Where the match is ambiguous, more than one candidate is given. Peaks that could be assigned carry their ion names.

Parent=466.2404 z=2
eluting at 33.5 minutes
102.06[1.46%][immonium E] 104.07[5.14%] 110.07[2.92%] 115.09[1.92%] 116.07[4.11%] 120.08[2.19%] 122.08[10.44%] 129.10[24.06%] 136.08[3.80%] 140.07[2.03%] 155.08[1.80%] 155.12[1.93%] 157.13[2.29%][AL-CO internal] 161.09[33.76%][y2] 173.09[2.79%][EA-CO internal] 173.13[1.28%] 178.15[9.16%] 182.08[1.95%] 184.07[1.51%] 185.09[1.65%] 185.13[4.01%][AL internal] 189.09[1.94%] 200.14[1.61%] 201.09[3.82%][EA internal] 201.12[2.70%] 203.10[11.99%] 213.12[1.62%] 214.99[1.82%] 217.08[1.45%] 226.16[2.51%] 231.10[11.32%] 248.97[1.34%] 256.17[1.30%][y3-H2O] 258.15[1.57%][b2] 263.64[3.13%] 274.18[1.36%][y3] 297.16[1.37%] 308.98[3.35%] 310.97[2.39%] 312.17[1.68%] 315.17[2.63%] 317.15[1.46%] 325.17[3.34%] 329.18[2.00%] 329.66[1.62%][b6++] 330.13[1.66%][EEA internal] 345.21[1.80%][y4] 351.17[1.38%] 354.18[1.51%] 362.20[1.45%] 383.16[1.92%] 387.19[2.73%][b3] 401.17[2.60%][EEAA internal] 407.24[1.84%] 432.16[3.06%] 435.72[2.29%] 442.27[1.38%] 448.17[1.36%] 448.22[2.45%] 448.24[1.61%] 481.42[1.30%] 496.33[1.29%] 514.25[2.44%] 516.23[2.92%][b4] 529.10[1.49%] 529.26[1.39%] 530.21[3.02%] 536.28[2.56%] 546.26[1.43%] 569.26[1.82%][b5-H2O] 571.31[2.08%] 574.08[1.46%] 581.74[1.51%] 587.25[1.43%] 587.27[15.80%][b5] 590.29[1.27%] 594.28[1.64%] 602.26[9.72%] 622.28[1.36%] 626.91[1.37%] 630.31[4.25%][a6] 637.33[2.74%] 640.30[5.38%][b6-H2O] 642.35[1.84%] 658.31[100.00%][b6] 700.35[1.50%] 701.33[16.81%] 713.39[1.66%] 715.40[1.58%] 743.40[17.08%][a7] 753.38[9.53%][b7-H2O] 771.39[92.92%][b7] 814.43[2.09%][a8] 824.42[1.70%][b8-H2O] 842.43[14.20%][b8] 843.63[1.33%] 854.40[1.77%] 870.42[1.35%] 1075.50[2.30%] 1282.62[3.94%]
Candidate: KEEEAALAA (0.99)
Chemical formula: C39H66N10O16
Calculated monoisotopic mass: 930.4658 Da
Error: +0.5 ppm
Matched intensity: 59%
Neutral mass: 930.466 Da
Stretches of unproven order: K1-E2

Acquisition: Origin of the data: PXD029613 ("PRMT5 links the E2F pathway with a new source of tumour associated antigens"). The sample was obtained from Homo sapiens. Was there a digestion step? No, the peptides were measured without protease treatment. Spectrometer: Orbitrap Fusion Lumos.